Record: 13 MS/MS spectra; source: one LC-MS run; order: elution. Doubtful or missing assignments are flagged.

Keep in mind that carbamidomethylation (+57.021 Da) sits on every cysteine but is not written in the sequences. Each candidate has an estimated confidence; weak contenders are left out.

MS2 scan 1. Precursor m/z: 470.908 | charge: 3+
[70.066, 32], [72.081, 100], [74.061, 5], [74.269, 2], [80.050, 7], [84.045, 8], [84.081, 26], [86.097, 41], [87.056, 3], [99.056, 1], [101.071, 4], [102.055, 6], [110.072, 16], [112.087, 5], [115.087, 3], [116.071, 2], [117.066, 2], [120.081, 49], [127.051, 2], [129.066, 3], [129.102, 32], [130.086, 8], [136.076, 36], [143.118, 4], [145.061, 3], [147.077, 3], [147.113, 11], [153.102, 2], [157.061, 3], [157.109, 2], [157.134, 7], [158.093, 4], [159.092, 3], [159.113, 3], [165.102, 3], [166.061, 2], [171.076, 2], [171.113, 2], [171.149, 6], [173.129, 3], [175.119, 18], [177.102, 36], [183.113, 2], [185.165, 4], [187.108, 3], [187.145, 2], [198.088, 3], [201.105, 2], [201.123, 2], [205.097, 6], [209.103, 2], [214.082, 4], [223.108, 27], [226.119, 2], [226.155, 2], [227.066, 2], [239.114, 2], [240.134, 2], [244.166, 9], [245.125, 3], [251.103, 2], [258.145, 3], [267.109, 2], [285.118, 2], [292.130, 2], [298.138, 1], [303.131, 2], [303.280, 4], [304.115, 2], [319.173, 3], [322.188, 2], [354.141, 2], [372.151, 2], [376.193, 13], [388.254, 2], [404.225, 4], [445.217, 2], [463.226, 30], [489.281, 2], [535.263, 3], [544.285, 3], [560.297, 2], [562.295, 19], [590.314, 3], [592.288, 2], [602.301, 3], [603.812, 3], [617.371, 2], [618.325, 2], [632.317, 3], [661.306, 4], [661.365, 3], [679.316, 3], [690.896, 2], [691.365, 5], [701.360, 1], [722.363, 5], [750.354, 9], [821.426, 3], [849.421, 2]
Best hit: SSGGRPQPREDPK
Confidence in the match: good, 90%
Monoisotopic mass: 1409.7011 Da
Protein match: Chloride intracellular channel protein (Clic5, Q9CYD1)
Location: 83-95
Observed mass: 1409.702 Da
Peaks accounted for:
70.07: immonium P
74.06: y1^2
84.05: immonium E-H2O
84.08: immonium K-NH3
101.07: immonium Q
102.06: immonium E
112.09: immonium R-NH3
129.10: y1-H2O
130.09: y1-NH3
147.08: a2
147.11: y1
157.06: b2-H2O
214.08: b3-H2O
223.11: b5^2
226.16: y2-H2O
244.17: y2
445.22: b5
590.31: y10^2
750.35: b8-NH3

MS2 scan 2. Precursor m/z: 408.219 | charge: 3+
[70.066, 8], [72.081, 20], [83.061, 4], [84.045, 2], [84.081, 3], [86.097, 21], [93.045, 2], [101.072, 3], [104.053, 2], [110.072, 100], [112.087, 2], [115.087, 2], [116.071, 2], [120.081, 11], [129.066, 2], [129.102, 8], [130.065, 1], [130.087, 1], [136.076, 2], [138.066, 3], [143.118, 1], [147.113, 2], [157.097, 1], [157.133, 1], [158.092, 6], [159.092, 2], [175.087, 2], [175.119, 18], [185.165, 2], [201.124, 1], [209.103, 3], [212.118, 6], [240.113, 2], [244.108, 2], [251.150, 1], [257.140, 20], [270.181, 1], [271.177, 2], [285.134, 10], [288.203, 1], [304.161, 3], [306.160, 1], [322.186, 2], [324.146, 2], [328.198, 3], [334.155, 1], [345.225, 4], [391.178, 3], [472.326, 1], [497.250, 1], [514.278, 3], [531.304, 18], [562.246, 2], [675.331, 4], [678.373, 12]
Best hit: KTKEEVGEFR
Confidence in the match: good, 90%
Monoisotopic mass: 1221.6354 Da
Protein match: Potassium channel subfamily K member 2 (Kcnk2, P97438)
Location: 317-326
Observed mass: 1221.635 Da
Peaks accounted for:
72.08: immonium V
84.05: immonium E-H2O
84.08: immonium K-NH3
112.09: immonium R-NH3
120.08: immonium F
158.09: y1-NH3
175.12: y1
304.16: y5^2
322.19: y2
497.25: y8^2

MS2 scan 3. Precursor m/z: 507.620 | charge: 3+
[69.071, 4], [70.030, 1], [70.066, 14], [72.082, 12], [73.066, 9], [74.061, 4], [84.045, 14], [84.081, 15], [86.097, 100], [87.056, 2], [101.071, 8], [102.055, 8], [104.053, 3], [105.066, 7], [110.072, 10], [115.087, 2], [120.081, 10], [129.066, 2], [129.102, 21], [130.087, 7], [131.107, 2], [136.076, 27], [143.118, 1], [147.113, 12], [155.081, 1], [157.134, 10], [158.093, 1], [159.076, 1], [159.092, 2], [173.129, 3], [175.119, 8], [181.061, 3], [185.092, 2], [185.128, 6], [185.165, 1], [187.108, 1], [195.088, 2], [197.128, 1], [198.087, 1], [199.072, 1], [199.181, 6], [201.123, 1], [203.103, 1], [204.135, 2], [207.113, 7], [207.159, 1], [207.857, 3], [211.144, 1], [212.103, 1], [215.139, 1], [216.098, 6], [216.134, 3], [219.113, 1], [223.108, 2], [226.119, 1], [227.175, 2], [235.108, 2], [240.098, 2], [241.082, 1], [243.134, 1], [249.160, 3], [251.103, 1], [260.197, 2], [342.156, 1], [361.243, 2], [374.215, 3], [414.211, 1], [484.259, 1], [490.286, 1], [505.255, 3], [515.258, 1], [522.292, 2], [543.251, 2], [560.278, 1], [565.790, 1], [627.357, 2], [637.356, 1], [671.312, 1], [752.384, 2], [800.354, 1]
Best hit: KSYEKIHLDFLK
Confidence in the match: good, 90%
Monoisotopic mass: 1519.8399 Da
Protein match: Platelet-derived growth factor receptor alpha (Pdgfra, P26618)
Location: 960-971
Observed mass: 1519.838 Da
Peaks accounted for:
74.06: y1^2
84.05: immonium E-H2O
84.08: immonium K-NH3
86.10: immonium L/I
102.06: immonium E
110.07: immonium H
120.08: immonium F
129.10: y1-H2O
130.09: y1-NH3
136.08: immonium Y
147.11: y1
204.14: y3^2
216.13: b2
223.11: int SY-CO
251.10: int SY
260.20: y2
522.29: y4

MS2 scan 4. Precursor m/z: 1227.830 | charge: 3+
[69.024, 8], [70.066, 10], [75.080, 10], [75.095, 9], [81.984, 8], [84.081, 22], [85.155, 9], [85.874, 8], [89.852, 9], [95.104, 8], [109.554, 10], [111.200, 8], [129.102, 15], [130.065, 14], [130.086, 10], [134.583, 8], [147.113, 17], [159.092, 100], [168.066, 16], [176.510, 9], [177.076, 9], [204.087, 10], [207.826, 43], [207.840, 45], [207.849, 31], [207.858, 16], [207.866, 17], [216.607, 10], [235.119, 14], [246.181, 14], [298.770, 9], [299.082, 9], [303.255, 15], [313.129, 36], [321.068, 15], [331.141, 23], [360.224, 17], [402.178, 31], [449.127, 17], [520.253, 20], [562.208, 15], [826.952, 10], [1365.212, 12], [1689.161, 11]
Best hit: GSWACCQLPHAVCCEDRQHCCPAGYTCNVK
Confidence in the match: tentative, 60%
Not ruled out: something else (tentative, 40%)
Observed mass: 3680.468 Da
Peaks accounted for:
70.07: immonium P
84.08: immonium K-NH3
129.10: y1-H2O
130.09: y1-NH3
147.11: y1
159.09: immonium W
246.18: y2
313.13: b3-H2O
331.14: b3
360.22: y3
402.18: b4
449.13: int CCQ
520.25: y4
562.21: b5

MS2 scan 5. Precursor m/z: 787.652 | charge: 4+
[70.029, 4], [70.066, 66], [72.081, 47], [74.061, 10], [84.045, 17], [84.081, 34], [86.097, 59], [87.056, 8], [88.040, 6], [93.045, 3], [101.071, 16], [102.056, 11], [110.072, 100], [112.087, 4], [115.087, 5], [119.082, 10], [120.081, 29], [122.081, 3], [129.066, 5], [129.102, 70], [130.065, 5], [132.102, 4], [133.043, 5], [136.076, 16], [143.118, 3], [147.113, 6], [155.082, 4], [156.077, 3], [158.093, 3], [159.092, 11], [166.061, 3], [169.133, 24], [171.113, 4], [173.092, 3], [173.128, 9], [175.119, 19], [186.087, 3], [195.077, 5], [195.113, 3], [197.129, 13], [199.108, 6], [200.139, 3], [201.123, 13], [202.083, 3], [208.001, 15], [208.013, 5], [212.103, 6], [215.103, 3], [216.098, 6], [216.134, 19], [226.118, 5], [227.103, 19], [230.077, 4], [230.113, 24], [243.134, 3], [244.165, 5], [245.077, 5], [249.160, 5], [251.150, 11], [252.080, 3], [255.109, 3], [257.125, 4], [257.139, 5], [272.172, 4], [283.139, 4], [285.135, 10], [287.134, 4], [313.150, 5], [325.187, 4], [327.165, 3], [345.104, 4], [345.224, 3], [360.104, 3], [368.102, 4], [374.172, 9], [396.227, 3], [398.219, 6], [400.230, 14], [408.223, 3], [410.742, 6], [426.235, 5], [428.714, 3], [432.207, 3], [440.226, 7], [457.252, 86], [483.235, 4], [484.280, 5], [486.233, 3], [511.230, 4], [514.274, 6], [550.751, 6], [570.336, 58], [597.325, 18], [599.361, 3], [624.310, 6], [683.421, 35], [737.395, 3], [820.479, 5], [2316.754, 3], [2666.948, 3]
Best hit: RKDNLNDDEVDSKTQPVPEFHLLPGQR
Confidence in the match: good, 90%
Monoisotopic mass: 3146.5745 Da
Observed mass: 3146.579 Da
Peaks accounted for:
70.07: immonium P
72.08: immonium V
74.06: immonium T
84.05: immonium E-H2O
84.08: immonium K-NH3
86.10: immonium L/I
87.06: immonium N
88.04: immonium D
101.07: immonium Q
102.06: immonium E
110.07: immonium H
112.09: immonium R-NH3
120.08: immonium F
155.08: int PG
158.09: y1-NH3
169.13: int PV-CO
175.12: y1
186.09: int GQ
197.13: int PV
199.11: int PE-CO
202.08: int DN-CO
212.10: int TQ-H2O
215.10: int VD
216.13: int SK
226.12: int QP
227.10: int PE
230.08: int DN
230.11: int TQ
245.08: int DE
251.15: int HL
257.14: int FH-CO
283.14: int PGQ
285.14: int FH
325.19: int QPV
327.17: int TQP
345.10: int NDD
360.10: int DDE
374.17: int PEF
396.23: int LPGQ
398.22: int FHL
400.23: b3
410.74: y7^2
426.24: int TQPV
428.71: b7^2
432.21: int DSKT
440.23: y4-NH3
457.25: y4
484.28: y8^2
486.23: b8^2
511.23: int PEFH
514.27: b4
550.75: b9^2
570.34: y5
597.33: y10^2
624.31: int PEFHL
683.42: y6
737.40: int PEFHLL
820.48: y7

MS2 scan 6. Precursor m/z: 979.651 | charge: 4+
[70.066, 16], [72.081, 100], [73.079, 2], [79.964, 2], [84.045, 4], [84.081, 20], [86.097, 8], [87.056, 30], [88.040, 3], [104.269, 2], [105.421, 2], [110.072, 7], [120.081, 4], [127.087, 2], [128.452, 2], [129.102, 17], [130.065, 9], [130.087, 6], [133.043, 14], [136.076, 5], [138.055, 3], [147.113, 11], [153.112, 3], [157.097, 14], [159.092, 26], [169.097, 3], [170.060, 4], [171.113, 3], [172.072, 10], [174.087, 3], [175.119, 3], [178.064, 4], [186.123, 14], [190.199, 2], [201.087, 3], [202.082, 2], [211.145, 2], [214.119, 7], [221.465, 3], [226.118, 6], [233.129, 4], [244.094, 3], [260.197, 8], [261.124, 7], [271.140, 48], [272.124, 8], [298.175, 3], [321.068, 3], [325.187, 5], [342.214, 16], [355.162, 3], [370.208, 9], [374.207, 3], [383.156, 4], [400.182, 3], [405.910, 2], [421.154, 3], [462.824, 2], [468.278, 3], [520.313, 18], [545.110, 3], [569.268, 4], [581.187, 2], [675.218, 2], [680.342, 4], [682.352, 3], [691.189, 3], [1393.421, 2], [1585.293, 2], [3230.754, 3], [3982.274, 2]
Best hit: VGNVECGEGHFCHDNQTCCKDSAGVWACCPYLK
Confidence in the match: tentative, 60%
Not ruled out: something else (tentative, 40%)
Observed mass: 3914.575 Da
Peaks accounted for:
70.07: immonium P
72.08: immonium V
84.05: immonium E-H2O
84.08: immonium K-NH3
86.10: immonium L/I
87.06: immonium N
88.04: immonium D
110.07: immonium H
120.08: immonium F
129.10: a2
130.09: y1-NH3
133.04: immonium C(cam)
136.08: immonium Y
147.11: y1
157.10: b2
159.09: immonium W
172.07: int GN
186.12: int NV-CO
214.12: int NV
233.13: int PY-CO
244.09: int GEG
260.20: y2
261.12: int PY
271.14: b3
321.07: int CC
342.21: a4
370.21: b4
374.21: int PYL
400.18: int GNVE
421.15: int CPY
520.31: y4
581.19: int CCPY
680.34: y5

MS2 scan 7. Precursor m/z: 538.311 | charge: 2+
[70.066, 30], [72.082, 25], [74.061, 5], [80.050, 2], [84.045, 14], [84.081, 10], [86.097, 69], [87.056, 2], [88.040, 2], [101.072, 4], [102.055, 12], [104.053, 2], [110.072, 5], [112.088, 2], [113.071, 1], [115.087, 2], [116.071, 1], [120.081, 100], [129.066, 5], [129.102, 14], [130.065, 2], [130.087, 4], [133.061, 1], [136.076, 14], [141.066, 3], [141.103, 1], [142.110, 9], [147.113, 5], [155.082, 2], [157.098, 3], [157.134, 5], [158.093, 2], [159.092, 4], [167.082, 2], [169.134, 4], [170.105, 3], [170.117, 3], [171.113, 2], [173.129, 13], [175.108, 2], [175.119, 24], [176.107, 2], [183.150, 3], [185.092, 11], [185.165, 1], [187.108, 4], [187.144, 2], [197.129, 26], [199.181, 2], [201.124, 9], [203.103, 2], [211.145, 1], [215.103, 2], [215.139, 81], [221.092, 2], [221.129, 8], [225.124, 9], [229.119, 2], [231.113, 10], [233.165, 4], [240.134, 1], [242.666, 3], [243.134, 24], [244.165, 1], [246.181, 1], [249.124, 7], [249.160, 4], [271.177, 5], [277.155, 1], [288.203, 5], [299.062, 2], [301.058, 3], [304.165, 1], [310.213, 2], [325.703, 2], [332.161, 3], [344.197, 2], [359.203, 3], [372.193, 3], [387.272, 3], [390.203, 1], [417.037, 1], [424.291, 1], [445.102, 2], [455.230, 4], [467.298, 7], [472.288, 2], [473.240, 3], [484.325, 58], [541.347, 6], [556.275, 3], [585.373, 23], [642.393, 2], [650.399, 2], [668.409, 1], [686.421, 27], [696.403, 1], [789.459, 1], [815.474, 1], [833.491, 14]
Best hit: ELFTTPVLR
Confidence in the match: firm, 99%
Monoisotopic mass: 1074.6073 Da
Protein match: High affinity immunoglobulin gamma Fc receptor I (Fcgr1, P26151)
Location: 196-204
Observed mass: 1074.607 Da
Peaks accounted for:
70.07: immonium P
72.08: immonium V
74.06: immonium T
84.05: immonium E-H2O
86.10: immonium L/I
102.06: a1
112.09: immonium R-NH3
120.08: immonium F
158.09: y1-NH3
169.13: int PV-CO
175.11: int TT-CO
175.12: y1
185.09: int TT-H2O
197.13: int PV
203.10: int TT
215.14: a2
221.13: int FT-CO
225.12: b2-H2O
231.11: int FT-H2O
242.67: y4^2
243.13: b2
249.12: int FT
271.18: y2-NH3
288.20: y2
310.21: int PVL
372.19: b3-H2O
387.27: y3
390.20: b3
467.30: y4-NH3
473.24: b4-H2O
484.33: y4
585.37: y5
668.41: y6-H2O
686.42: y6
815.47: y7-H2O
833.49: y7

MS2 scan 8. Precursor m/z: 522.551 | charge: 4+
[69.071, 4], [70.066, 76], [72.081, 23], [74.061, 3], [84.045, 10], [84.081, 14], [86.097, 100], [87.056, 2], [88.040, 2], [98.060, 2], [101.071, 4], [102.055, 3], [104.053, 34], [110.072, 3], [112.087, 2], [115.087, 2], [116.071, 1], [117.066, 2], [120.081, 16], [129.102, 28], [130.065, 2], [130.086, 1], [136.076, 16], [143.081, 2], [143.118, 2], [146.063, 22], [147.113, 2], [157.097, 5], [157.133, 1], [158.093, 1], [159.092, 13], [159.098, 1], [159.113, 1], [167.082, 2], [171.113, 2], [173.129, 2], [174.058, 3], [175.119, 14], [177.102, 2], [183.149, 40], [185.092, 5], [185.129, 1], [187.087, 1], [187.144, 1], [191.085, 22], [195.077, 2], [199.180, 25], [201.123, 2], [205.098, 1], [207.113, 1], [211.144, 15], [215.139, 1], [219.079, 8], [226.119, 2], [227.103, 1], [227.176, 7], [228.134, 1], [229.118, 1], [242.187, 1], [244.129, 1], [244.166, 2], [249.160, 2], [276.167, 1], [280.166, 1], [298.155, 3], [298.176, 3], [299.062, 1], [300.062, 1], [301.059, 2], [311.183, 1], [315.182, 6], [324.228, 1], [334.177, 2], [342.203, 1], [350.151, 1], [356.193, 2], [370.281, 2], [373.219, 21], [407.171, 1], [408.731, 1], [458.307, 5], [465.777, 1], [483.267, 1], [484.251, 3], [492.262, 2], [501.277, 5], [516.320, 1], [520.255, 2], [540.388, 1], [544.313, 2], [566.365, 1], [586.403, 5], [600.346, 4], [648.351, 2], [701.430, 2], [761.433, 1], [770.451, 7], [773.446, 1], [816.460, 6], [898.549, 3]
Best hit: MSPILGYWKIKGLVQPTR
Confidence in the match: firm, 99%
Monoisotopic mass: 2086.1761 Da
Protein match: Glutathione S-transferase class-mu 26 kDa isozyme (P08515)
Location: 1-18
Observed mass: 2086.175 Da
Peaks accounted for:
70.07: immonium P
72.08: immonium V
74.06: immonium T
84.05: immonium Q-NH3
84.08: immonium K-NH3
86.10: immonium L/I
101.07: immonium Q
104.05: immonium M
112.09: immonium R-NH3
136.08: immonium Y
143.12: int LG-CO
157.10: int SP-CO
158.09: y1-NH3
159.09: immonium W
167.08: int SP-H2O
171.11: int LG
175.12: y1
183.15: int PI-CO
185.09: int SP
191.09: a2
199.18: int IL-CO
211.14: int PI
219.08: b2
226.12: int QP
227.18: int IL
228.13: int VQ
242.19: int KI
276.17: y2
280.17: int SPI-H2O
298.18: int SPI
315.18: int WK
324.23: int PIL
334.18: int LGY
350.15: int YW
356.19: y3-NH3
370.28: int KIK
373.22: y3
407.17: int GYW
483.27: y4-H2O
484.25: y4-NH3
501.28: y4
520.26: int LGYW
544.31: int PILGY
600.35: y5
770.45: y7
773.45: y13^2
898.55: y8

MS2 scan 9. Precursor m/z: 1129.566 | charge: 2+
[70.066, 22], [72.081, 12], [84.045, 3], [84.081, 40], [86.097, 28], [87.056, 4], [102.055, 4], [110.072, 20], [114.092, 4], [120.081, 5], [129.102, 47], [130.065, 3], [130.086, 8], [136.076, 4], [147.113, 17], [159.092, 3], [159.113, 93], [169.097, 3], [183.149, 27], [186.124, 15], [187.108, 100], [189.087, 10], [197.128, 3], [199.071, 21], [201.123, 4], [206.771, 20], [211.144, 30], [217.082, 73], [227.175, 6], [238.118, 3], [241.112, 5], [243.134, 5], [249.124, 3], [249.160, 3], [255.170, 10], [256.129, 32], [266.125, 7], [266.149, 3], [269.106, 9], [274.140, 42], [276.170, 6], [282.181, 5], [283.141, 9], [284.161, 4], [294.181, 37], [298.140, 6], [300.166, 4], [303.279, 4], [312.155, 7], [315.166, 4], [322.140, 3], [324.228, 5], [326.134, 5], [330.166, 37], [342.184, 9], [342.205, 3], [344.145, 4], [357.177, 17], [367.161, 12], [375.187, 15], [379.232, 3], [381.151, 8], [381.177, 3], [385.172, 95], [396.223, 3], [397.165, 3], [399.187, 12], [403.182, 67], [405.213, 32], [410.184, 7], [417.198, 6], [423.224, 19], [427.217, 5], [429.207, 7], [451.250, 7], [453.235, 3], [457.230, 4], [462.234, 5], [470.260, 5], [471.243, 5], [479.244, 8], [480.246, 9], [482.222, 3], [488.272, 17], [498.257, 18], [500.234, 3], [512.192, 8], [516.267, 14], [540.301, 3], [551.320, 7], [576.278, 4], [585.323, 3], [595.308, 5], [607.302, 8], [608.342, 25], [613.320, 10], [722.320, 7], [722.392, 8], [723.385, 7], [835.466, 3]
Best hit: SVSELPIMHQDWLNGKEFK
Confidence in the match: firm, 99%
Monoisotopic mass: 2257.1201 Da
Observed mass: 2257.117 Da
Peaks accounted for:
70.07: immonium P
72.08: immonium V
84.05: immonium E-H2O
84.08: immonium K-NH3
86.10: immonium L/I
87.06: immonium N
102.06: immonium E
110.07: immonium H
120.08: immonium F
129.10: y1-H2O
130.09: y1-NH3
147.11: y1
159.09: immonium W
159.11: a2
169.10: b2-H2O
183.15: int LP-CO
186.12: int GK
187.11: b2
189.09: int SE-CO
199.07: int SE-H2O
211.14: int LP
217.08: int SE
241.11: int MH-CO
243.13: int EL
256.13: b3-H2O
266.13: int HQ
269.11: int MH
274.14: b3
276.17: y2-H2O
294.18: y2
300.17: int NGK
312.16: int SEL-H2O
315.17: int GKE
324.23: int LPI
330.17: int SEL
342.18: int PIM
375.19: a4
381.15: int HQD
385.17: b4-H2O
397.17: int MHQ
403.18: b4
405.21: y3-H2O
423.22: y3
427.22: int SELP
429.21: int NGKE
462.23: int GKEF
479.24: int PIMH
488.27: a5
498.26: b5-H2O
512.19: int MHQD
516.27: b5
551.32: y4
585.32: a6
595.31: b6-H2O
607.30: int PIMHQ
608.34: y5
613.32: b6
835.47: y7

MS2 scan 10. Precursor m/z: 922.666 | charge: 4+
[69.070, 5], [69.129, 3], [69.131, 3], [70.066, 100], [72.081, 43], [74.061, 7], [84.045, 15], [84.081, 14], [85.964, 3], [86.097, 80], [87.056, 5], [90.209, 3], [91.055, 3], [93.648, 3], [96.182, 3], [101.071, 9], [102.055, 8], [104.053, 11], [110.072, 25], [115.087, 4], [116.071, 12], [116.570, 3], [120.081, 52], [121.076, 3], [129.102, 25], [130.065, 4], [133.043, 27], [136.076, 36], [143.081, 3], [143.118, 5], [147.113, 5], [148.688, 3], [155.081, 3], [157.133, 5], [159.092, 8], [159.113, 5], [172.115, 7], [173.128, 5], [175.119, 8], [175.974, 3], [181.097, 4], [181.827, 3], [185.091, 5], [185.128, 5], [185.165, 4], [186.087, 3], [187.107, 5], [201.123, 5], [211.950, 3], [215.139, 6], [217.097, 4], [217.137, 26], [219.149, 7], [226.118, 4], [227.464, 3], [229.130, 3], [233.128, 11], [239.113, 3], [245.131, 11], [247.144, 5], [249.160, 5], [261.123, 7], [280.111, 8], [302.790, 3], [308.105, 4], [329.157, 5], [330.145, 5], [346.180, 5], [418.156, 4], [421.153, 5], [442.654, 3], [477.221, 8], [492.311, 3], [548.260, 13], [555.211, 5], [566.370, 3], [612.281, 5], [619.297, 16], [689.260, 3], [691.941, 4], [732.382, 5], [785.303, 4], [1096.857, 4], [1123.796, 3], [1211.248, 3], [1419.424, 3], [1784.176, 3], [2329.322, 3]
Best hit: MITEHTSNDPYCFVEFYEHRDAAAALAAMNGR
Confidence in the match: good, 90%
Monoisotopic mass: 3686.6341 Da
Protein match: Nucleolysin TIAR (Tial1, Q921W2)
Location: 40-71
Observed mass: 3686.635 Da
Peaks accounted for:
70.07: immonium P
72.08: immonium V
74.06: immonium T
84.05: immonium E-H2O
86.10: immonium L/I
87.06: immonium N
102.06: immonium E
104.05: immonium M
110.07: immonium H
115.09: int AA-CO
120.08: immonium F
133.04: immonium C(cam)
136.08: immonium Y
143.08: int AA
157.13: int AL-CO
175.12: y1
185.13: int AL
215.14: int IT
217.14: a2
219.15: int FV-CO
233.13: int PY-CO
239.11: y4^2
245.13: b2
247.14: int FV
261.12: int PY
280.11: int CF-CO
308.11: int CF
329.16: y3-NH3
346.18: b3
418.16: int TSND
421.15: int PYC
477.22: y4
548.26: y5
612.28: b5
619.30: y6
732.38: y7

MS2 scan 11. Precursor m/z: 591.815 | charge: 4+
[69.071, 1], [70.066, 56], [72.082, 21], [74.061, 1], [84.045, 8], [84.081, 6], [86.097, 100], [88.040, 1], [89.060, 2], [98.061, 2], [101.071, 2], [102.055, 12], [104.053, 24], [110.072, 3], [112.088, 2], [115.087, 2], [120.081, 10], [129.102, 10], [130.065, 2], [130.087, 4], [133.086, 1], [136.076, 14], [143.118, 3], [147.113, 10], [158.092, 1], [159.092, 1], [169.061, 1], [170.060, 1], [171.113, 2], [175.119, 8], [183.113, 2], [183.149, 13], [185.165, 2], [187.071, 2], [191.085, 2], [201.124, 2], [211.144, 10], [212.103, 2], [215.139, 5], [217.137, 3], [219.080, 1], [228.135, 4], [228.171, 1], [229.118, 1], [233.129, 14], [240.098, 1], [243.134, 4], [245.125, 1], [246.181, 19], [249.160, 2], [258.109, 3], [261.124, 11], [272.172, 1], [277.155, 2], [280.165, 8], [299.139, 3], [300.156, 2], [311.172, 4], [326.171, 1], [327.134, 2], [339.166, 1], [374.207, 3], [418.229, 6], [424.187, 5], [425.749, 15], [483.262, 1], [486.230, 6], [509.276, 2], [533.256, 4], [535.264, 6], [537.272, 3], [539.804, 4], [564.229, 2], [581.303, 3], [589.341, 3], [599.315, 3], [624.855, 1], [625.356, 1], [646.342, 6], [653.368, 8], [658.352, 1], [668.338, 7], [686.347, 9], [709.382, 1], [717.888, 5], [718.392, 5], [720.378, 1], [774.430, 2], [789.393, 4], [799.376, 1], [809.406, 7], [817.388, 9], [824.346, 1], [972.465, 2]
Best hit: ERAEISMLEGAVLDIRYGVSR
Confidence in the match: firm, 99%
Monoisotopic mass: 2363.2267 Da
Protein match: Glutathione S-transferase class-mu 26 kDa isozyme (P08515)
Location: 88-108
Observed mass: 2363.231 Da
Peaks accounted for:
72.08: immonium V
84.05: immonium E-H2O
86.10: immonium L/I
88.04: immonium D
102.06: a1
104.05: immonium M
112.09: immonium R-NH3
136.08: immonium Y
143.12: int AV-CO
158.09: y1-NH3
169.06: int EG-H2O
171.11: int AV
175.12: y1
183.11: int IS-H2O
187.07: int EG
191.09: int SM-CO
201.12: int IS
215.14: int EI-CO
219.08: int SM
228.14: int GAV
229.12: int LD
240.10: int EGA-H2O
243.13: int EI
245.13: y2-NH3
258.11: int EGA
300.16: int LEG
425.75: y7^2
483.26: y8^2
486.23: b4
539.80: y9^2
581.30: y5
589.34: y10^2
599.32: b5
624.86: y11^2
625.36: y11^2+i
653.37: y12^2
658.35: a6
668.34: b6-H2O
686.35: b6
709.38: y13-NH3^2
717.89: y13^2
718.39: y13^2+i
720.38: y6-NH3
774.43: y14^2
789.39: a7
799.38: b7-H2O
817.39: b7

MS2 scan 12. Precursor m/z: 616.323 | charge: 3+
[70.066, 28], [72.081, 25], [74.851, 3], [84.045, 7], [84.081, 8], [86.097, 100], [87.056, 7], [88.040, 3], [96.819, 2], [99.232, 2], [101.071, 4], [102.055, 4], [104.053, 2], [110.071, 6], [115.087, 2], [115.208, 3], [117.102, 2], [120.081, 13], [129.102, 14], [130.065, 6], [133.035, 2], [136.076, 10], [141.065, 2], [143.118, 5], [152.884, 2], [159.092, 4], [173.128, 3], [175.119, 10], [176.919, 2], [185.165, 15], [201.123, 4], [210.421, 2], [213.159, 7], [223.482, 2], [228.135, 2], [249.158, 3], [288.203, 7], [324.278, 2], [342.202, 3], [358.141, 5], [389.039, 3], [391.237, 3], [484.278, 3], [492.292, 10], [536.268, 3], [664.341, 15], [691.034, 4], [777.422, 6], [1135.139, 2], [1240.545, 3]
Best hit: LVELDLSDNALGDFGIR
Confidence in the match: good, 90%
Monoisotopic mass: 1845.9472 Da
Protein match: NACHT, LRR and PYD domains-containing protein 3 (Nlrp3, Q8R4B8)
Location: 797-813
Observed mass: 1845.947 Da
Peaks accounted for:
72.08: immonium V
84.05: immonium E-H2O
86.10: immonium L/I
87.06: immonium N
88.04: immonium D
102.06: immonium E
120.08: immonium F
173.13: int LS-CO
175.12: y1
185.17: a2
201.12: int LS
213.16: b2
288.20: y2
342.20: b3
492.29: y4
664.34: y6
777.42: y7

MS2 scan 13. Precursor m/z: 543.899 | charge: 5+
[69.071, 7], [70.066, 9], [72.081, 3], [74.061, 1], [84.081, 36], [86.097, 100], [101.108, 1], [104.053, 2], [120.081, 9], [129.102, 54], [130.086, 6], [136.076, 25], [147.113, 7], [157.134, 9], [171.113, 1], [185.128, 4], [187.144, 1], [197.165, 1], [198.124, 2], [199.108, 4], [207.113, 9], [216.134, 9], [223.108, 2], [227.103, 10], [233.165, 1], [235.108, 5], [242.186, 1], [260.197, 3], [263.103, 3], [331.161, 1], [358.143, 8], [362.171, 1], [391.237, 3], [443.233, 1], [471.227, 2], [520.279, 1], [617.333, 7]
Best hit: IAYSKDFETLKVDFLSKLPEMLK
Confidence in the match: good, 90%
Monoisotopic mass: 2714.4605 Da
Protein match: Glutathione S-transferase class-mu 26 kDa isozyme (P08515)
Location: 109-131
Observed mass: 2714.459 Da
Peaks accounted for:
70.07: immonium P
72.08: immonium V
74.06: y1^2
84.08: immonium K-NH3
86.10: immonium L/I
101.11: immonium K
104.05: immonium M
120.08: immonium F
129.10: y1-H2O
130.09: y1-NH3
136.08: immonium Y
147.11: y1
157.13: a2
185.13: b2
198.12: int SK-H2O
199.11: int PE-CO
207.11: int AY-CO
216.13: int SK
227.10: int PE
235.11: int AY
242.19: y2-H2O
260.20: y2
263.10: int DF
331.16: b6-NH3^2
358.14: int PEM
362.17: int VDF
391.24: y3
471.23: int LPEM
520.28: y4
617.33: y5

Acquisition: The sample derives from Mus musculus. The study asks how the NLRP3 inflammasome is regulated, focusing on tyrosine phosphorylation of NLRP3 by the Src family kinase Lyn after inflammasome stimulation. Mass spectrometry was used to map phosphorylation sites on NLRP3, identifying Tyr918. Only one run is deposited, apparently from ATP-stimulated material. The digestion used trypsin. Tandem mass spectra were obtained on Q Exactive HF.